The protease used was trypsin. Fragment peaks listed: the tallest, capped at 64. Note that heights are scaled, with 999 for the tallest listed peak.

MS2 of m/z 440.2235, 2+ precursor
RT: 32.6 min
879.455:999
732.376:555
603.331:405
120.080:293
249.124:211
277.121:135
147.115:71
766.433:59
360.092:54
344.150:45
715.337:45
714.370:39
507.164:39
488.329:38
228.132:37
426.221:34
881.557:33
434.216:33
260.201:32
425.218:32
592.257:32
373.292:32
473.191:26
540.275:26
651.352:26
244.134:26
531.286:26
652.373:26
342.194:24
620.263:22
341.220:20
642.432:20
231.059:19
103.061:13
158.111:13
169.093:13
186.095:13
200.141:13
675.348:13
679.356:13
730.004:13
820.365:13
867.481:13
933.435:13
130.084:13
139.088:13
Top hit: FEDDLIK (0.99)
Modifications: none | Chemical formula: C40H62N8O14 | Matched intensity: 82% | Neutral mass: 878.432 Da
Assignments:
120.080,imm. F
130.084,y1-17
147.115,y1
249.124,a2
260.201,y2
277.121,b2
344.150,internal DDL
373.292,y3
473.191,internal EDDL
488.329,y4
507.164,b4
603.331,y5
620.263,b5
714.370,y6-18
715.337,b6-18
732.376,y6
879.455,precursor